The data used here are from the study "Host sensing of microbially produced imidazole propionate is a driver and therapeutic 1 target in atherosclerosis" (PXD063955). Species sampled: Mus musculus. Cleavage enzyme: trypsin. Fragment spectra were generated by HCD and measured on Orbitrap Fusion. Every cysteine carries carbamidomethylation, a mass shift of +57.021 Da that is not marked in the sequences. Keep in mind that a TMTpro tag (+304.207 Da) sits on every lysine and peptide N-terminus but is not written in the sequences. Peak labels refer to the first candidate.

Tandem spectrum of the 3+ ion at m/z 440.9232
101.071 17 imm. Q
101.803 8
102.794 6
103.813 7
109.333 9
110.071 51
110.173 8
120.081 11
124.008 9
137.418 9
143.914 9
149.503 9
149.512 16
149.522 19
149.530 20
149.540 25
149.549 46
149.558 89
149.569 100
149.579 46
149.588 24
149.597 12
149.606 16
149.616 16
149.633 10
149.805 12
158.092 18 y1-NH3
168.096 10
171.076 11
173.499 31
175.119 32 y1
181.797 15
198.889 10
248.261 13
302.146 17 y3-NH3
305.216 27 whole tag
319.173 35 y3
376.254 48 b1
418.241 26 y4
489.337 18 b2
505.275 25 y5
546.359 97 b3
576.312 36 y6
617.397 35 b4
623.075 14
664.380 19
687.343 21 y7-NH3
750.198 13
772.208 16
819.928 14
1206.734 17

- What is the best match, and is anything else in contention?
  ALGAQASVGSR (0.99)

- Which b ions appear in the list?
  b1, b2, b3 and b4.